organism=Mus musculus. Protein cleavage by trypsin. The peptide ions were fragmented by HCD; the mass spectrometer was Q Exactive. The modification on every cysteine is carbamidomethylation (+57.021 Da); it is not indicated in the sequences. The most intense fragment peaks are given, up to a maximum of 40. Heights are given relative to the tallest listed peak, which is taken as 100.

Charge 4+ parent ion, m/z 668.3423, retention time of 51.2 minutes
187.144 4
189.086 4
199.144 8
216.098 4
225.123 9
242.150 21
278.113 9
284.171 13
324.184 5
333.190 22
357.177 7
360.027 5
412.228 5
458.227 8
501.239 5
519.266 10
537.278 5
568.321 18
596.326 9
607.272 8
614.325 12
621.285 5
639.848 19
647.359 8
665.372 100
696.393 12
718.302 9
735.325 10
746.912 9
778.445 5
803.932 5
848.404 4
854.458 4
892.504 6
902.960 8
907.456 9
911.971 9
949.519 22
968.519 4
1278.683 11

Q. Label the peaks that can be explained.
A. 665.372 -> y6; 333.190 -> y6++; 949.519 -> y9; 242.150 -> b2; 639.848 -> y11++; 568.321 -> y5; 284.171 -> y2; 696.393 -> y12++; 1278.683 -> y11; 735.325 -> b6; 519.266 -> int PGVQH; 911.971 -> y16++; 746.912 -> y13++; 718.302 -> b6-NH3; 596.326 -> y10++; 225.123 -> b2-NH3; 278.113 -> int YN; 458.227 -> b4; 902.960 -> y16-H2O++; 357.177 -> b3; 892.504 -> y8; 412.228 -> y3; 621.285 -> b5; 778.445 -> y7; 803.932 -> y14++; 501.239 -> int SK(+114.04)GN; 848.404 -> b7; 854.458 -> y15++; 216.098 -> int TN; 968.519 -> y17++

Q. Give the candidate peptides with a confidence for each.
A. LQDTYNLDTNTISK(+114.04)GNLPGVQHK
Reliability: confident